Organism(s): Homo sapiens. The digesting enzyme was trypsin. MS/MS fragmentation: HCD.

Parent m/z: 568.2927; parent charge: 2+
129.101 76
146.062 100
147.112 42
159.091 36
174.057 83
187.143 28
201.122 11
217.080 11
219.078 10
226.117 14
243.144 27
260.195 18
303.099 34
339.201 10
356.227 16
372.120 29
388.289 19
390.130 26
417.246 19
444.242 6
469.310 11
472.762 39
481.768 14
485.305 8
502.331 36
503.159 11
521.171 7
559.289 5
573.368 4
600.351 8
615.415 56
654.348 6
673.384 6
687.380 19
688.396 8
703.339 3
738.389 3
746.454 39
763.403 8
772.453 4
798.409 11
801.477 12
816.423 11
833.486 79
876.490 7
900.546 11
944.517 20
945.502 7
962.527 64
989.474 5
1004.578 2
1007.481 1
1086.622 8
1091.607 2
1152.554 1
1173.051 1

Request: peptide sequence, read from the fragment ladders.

Precursor m/z 568.2927 at 2+ works out to 1134.571 Da neutral mass.

Series: y; read from: C-terminus; start: water plus a proton (19.018):
y1 147.112: +128.094 = K
y2 260.195: +113.083 = L/I
y3 388.289: +128.094 = K
y4 502.331: +114.042 = N
y5 615.415: +113.084 = L/I
y6 746.454: +131.039 = M
y7 833.486: +87.032 = S
y8 962.527: +129.041 = E
How far from the last y ion to MH+? 173.05 = M with the terminal +42.01

Reading from the N-terminal end, the b series starts at a proton (1.007):
b1 174.057: +173.050 = M with the terminal +42.01
b2 303.099: +129.042 = E
b3 390.130: +87.031 = S
b4 521.171: +131.041 = M
b ion 989.474: +468.303 = a gap (residues unknown)
From the last b ion to the whole peptide (MH+ - H2O): 128.09 = K

The matching peptide is (+42.01)-MESMLNKLK; 1134.578 Da is its calculated mass. Caveat: nothing in these steps tells L from I.

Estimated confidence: 0.99
Peak assignments: y1+ = 147.112; y2+ = 260.195; y3+ = 388.289; y4+ = 502.331; y5+ = 615.415; y6+ = 746.454; y7+ = 833.486; y7++ = 417.246; y8+ = 962.527; y8++ = 481.768; b1+ = 174.057; b2+ = 303.099; b3+ = 390.130; b4+ = 521.171; b8+ = 989.474; y1-H2O+ = 129.101; y4-NH3+ = 485.305; y8-H2O+ = 944.517; y8-NH3+ = 945.502; y8-H2O++ = 472.762; b3-H2O+ = 372.120; b4-H2O+ = 503.159; a1+ = 146.062; parent-H2O++ = 559.289; int ES = 217.080; int SM = 219.078; int NK = 243.144; int LNK = 356.227; int LNKL = 469.310